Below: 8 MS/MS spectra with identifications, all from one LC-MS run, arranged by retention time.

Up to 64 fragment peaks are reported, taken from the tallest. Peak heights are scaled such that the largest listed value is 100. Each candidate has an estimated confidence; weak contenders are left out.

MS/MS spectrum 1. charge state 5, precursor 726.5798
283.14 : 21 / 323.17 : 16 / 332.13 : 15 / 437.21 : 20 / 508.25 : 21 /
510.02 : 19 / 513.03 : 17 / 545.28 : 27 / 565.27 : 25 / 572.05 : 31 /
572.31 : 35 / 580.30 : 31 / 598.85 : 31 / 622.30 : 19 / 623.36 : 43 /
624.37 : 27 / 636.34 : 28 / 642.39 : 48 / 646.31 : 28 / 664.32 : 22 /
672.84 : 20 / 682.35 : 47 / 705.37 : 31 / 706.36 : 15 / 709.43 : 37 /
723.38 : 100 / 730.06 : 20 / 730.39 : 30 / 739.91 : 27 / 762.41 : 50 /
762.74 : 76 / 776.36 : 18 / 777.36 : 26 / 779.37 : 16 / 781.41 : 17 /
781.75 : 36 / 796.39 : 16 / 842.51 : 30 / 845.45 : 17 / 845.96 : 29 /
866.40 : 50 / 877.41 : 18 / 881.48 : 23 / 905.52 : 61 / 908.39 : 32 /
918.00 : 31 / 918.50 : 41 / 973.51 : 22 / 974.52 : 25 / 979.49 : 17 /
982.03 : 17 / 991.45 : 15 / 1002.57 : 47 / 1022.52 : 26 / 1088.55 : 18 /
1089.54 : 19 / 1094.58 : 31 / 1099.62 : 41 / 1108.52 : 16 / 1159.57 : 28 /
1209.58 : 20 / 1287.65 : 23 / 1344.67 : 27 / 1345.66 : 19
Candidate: KPQGPQSPPGNAQGPPQQGGNKPQGPPPPGKPQGPPK
How sure: 90%
Elemental formula: C159H250N50O48
Matched intensity: 60%
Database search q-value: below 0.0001
Neutral mass: 3627.863 Da
Annotation: {"int. PQG": 283.14, "int. PPQ": 323.17, "int. PPGNA": 437.21, "int. PQGPQ": 508.25, "int. PPGNAQ": 565.27, "b12++": 580.30, "y12++": 598.85, "y6": 623.36, "b6": 636.34, "b14-NH3++": 664.32, "b14++": 672.84, "b7-H2O": 705.37, "b7-NH3": 706.36, "b7": 723.38, "y22+++": 730.06, "y22+++ isotope": 730.39, "y15++": 739.91, "y23+++": 762.41, "y23+++ isotope": 762.74, "y24+++": 781.41, "y24+++ isotope": 781.75, "y9": 905.52, "y19++": 918.00, "y19++ isotope": 918.50, "y20-NH3++": 973.51, "b10": 974.52, "y20++": 982.03, "y10": 1002.57, "b11": 1088.55, "b11 isotope": 1089.54, "y22++": 1094.58, "y11": 1099.62, "b12": 1159.57, "b13": 1287.65, "b14": 1344.67}

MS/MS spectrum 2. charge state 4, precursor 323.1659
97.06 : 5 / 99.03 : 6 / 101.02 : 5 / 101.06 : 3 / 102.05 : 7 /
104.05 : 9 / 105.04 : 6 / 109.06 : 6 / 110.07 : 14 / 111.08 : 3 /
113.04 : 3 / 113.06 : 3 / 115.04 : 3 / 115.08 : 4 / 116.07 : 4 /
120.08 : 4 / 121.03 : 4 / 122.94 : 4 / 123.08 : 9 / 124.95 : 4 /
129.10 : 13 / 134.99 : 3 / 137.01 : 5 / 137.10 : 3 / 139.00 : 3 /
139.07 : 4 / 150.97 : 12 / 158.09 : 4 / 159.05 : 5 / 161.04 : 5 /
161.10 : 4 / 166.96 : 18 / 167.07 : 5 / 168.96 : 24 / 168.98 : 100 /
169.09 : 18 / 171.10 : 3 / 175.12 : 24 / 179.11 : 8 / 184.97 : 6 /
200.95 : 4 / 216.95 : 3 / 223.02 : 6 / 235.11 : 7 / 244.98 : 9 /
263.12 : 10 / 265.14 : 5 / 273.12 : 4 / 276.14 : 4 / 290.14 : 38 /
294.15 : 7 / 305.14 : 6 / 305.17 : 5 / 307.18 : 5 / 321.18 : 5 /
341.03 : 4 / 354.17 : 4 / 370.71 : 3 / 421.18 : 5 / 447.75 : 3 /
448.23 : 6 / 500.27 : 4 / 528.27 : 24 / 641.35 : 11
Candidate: GVHPHIVEMDR
How sure: 99%
Elemental formula: C55H88N18O16S
Matched intensity: 32%
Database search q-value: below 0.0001
Neutral mass: 1288.634 Da
Annotation: {"imm. E": 102.05, "imm. M": 104.05, "imm. H": 110.07, "a2": 129.10, "y1-NH3": 158.09, "y1": 175.12, "y2-NH3": 273.12, "b3-H2O": 276.14, "y2": 290.14, "b3": 294.15, "b6++": 321.18, "b7++": 370.71, "y3": 421.18, "a5": 500.27, "b5": 528.27, "b6": 641.35}

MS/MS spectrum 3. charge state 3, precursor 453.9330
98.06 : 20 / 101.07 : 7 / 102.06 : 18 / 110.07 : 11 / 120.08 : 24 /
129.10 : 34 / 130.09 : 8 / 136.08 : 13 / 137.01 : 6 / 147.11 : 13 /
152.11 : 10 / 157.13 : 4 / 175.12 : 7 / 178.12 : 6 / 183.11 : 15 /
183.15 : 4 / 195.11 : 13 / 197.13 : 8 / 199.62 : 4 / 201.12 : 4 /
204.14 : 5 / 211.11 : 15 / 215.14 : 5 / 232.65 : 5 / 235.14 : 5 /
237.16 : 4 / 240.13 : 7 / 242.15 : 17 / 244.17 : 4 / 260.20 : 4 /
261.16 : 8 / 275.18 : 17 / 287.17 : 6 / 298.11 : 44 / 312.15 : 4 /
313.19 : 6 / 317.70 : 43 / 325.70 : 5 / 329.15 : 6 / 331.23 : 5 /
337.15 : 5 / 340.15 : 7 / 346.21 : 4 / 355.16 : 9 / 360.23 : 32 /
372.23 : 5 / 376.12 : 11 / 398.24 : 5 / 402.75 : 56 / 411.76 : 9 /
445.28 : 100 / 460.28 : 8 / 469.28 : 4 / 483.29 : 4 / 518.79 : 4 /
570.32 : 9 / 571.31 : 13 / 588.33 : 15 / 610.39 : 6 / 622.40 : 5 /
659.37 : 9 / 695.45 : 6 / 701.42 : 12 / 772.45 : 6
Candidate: KISGTTALQEALK
How sure: 90%
Elemental formula: C59H106N16O20
Matched intensity: 22%
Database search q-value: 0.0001
Neutral mass: 1358.777 Da
Annotation: {"imm. Q": 101.07, "imm. E": 102.06, "y1-H2O": 129.10, "y1-NH3": 130.09, "y1": 147.11, "b5-H2O++": 235.14, "y2": 260.20, "y3": 331.23, "y4": 460.28, "b5-H2O": 469.28, "b6-H2O": 570.32, "b6-NH3": 571.31, "b6": 588.33, "b7": 659.37, "y6": 701.42, "b8": 772.45}

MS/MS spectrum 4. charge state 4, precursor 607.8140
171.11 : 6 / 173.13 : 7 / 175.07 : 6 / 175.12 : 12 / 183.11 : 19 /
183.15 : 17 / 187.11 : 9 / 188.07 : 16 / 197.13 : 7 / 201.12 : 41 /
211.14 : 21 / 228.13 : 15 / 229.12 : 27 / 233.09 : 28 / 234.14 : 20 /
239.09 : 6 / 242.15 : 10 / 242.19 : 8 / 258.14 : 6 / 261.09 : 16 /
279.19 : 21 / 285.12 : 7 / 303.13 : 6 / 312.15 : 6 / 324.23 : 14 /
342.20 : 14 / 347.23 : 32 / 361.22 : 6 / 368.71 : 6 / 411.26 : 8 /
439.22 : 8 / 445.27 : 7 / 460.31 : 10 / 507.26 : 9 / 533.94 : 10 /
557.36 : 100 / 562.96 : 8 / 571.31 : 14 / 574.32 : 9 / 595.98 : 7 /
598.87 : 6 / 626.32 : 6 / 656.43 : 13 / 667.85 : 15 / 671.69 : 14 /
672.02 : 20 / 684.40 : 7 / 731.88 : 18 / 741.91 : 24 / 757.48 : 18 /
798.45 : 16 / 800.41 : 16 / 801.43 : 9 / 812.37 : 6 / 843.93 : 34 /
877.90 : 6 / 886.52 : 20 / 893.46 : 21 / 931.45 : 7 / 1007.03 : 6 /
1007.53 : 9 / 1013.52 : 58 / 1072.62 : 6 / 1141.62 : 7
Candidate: MEDTLEHTDKGVSVETVPILSK
How sure: 90%
Elemental formula: C104H174N26O38S
Matched intensity: 33%
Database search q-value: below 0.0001
Neutral mass: 2427.227 Da
Annotation: {"a2": 233.09, "y2": 234.14, "b2": 261.09, "y5++": 279.19, "int. PIL": 324.23, "y3": 347.23, "int. TVPI": 411.26, "y4": 460.31, "y5": 557.36, "y6": 656.43, "y7": 757.48, "b16-H2O++": 877.90, "y8": 886.52, "y10": 1072.62}
Likely also present: EVIDLLKPDQVEGIQK (3+, m/z 608.68): b2 229.12, b3 342.20, y4 445.27, y5 574.32, y9 1013.52, y10 1141.62

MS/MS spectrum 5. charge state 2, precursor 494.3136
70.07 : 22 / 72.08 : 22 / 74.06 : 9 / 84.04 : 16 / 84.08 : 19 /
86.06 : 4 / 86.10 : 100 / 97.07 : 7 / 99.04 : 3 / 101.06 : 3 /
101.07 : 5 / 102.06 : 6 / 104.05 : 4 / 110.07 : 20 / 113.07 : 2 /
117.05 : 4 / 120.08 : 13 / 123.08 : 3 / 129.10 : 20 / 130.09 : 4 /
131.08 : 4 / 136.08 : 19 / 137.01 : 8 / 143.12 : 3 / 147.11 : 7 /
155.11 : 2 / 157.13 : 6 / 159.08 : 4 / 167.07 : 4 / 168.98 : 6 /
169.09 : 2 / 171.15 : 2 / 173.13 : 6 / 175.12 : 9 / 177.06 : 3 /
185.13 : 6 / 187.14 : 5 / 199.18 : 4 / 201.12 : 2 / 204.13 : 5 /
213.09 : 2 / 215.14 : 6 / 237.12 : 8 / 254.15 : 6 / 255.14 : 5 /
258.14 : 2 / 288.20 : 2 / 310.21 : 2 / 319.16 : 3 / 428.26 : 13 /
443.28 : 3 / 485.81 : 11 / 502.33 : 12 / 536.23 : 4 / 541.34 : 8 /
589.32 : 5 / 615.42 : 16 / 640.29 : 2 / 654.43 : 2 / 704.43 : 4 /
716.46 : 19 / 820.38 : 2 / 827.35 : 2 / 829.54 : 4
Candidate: ASLTLTLLR
How sure: 99%
Elemental formula: C44H82N12O13
Matched intensity: 35%
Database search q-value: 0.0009
Neutral mass: 986.613 Da
Annotation: {"imm. T": 74.06, "imm. L/I": 86.10, "a2": 131.08, "b2": 159.08, "y1": 175.12, "b3-H2O": 254.15, "y2": 288.20, "y4": 502.33, "y5": 615.42, "y6": 716.46, "y7": 829.54}

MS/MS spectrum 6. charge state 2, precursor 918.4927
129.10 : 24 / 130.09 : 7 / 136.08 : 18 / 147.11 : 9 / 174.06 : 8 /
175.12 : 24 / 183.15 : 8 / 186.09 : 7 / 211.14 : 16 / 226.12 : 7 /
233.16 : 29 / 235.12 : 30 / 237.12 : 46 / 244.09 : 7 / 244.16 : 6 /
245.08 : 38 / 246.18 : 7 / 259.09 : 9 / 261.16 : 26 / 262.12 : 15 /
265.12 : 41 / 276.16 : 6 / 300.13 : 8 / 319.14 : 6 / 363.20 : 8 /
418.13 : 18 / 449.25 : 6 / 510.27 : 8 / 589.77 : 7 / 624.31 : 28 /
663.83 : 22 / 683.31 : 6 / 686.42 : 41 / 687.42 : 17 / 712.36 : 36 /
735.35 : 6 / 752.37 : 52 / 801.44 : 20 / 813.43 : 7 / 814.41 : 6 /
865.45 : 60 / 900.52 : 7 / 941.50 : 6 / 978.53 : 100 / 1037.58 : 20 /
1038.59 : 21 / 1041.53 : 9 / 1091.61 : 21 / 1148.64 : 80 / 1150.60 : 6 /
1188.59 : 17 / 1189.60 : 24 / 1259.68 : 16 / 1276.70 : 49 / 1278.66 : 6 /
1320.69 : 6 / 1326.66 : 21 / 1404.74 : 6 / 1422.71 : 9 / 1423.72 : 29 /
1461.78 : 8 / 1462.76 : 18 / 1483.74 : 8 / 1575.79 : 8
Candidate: LFNGQQGIIIQNFSTR
How sure: 99%
Elemental formula: C82H130N24O24
Matched intensity: 45%
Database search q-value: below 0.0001
Neutral mass: 1834.971 Da
Annotation: {"y1": 175.12, "int. GQ": 186.09, "a2": 233.16, "b2": 261.16, "int. FN": 262.12, "y2": 276.16, "int. FNG": 319.14, "y3": 363.20, "y4": 510.27, "y5": 624.31, "y6-NH3": 735.35, "y6": 752.37, "y7": 865.45, "y8": 978.53, "y9": 1091.61, "y10": 1148.64, "y11-NH3": 1259.68, "y11": 1276.70, "y12": 1404.74, "y13": 1461.78, "y14": 1575.79}

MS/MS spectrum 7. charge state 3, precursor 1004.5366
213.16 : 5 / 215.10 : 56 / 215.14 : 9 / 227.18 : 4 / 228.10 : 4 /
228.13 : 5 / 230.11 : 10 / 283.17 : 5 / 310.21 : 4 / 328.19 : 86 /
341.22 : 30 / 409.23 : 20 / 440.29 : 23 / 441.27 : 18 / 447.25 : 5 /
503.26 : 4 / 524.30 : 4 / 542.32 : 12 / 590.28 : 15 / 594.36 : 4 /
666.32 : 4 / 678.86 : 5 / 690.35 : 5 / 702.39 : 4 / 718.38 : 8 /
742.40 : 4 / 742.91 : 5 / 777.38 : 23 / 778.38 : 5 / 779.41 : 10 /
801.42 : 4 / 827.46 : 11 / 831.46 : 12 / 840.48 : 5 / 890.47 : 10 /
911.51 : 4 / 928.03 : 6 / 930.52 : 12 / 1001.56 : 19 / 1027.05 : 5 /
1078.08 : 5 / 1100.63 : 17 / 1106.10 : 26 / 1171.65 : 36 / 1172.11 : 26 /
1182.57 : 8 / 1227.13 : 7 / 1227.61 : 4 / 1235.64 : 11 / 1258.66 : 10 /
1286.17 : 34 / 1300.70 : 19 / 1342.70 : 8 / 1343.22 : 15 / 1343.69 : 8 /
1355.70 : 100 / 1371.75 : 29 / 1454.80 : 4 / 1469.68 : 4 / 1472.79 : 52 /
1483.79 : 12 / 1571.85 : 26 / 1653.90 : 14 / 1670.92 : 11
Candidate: DVLITQMGTAQSIGLKPGPVPELGAEPHR
How sure: 99%
Elemental formula: C132H219N37O41S
Matched intensity: 51%
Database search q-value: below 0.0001
Neutral mass: 3010.588 Da
Annotation: {"int. VL": 213.16, "b2": 215.10, "int. IT": 215.14, "int. LI": 227.18, "int. TQ": 230.11, "b3": 328.19, "y3": 409.23, "b4": 441.27, "y9++": 503.26, "b5-H2O": 524.30, "b5": 542.32, "y6": 666.32, "y14++": 742.40, "y14++ isotope": 742.91, "y7": 779.41, "b7": 801.42, "y16++": 827.46, "y20++": 1027.05, "y22++": 1106.10, "y24-NH3++": 1227.13, "b12-H2O": 1227.61, "y24++": 1235.64, "y12": 1258.66, "y25++": 1286.17, "y26++": 1342.70, "y13": 1355.70, "y14": 1483.79, "y16": 1653.90}

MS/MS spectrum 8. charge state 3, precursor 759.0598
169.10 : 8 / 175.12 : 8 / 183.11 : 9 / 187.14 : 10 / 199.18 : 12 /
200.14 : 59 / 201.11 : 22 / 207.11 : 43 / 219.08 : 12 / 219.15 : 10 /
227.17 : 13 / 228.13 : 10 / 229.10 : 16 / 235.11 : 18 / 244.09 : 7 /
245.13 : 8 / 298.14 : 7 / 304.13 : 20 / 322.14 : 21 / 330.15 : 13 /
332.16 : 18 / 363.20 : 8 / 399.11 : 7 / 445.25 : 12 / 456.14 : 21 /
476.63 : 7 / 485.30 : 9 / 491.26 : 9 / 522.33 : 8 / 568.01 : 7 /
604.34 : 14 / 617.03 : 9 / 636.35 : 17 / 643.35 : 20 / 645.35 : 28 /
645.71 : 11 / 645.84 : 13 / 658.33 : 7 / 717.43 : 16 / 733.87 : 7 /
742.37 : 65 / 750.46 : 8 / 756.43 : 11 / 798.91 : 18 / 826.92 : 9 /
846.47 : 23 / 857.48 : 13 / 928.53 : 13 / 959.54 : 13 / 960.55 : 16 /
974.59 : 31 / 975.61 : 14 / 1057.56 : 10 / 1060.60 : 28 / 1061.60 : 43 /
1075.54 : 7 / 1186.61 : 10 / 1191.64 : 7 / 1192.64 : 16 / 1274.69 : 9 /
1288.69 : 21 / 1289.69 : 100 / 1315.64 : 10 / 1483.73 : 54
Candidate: AYSMILLPAEEEATLGARPDK
How sure: 99%
Elemental formula: C100H163N25O33S
Matched intensity: 33%
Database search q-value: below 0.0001
Neutral mass: 2274.158 Da
Annotation: {"a2": 207.11, "b2": 235.11, "int. PAE": 298.14, "b3-H2O": 304.13, "b3": 322.14, "int. SMI": 332.16, "int. SMIL": 445.25, "y6": 643.35, "y12++": 658.33, "y14-NH3++": 733.87, "y14++": 742.37, "y7": 756.43, "y15++": 798.91, "y8": 857.48, "y9": 928.53, "y10": 1057.56, "y11": 1186.61, "y12": 1315.64, "y14": 1483.73}
Likely also present: NIPMTLELLQSTR (2+, m/z 758.41): y1 175.12, b2 228.13, y3 363.20, y4 491.26, y5 604.34, y6 717.43, y7 846.47, y9 1060.60, y10 1191.64, y11 1288.69

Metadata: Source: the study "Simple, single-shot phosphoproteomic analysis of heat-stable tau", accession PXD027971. Species listed for the study: Macaca mulatta and Rattus norvegicus. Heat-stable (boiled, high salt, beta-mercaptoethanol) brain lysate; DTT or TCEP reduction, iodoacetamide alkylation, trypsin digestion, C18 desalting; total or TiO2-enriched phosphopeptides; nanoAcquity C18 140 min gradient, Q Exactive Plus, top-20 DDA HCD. Sample details: material: dorsolateral prefrontal cortex; time: 19.5 years of age; age group: aged, low tau phosphorylation; extract: heat-stable fraction, total lysate (unenriched). Proteins were proteolysed with trypsin.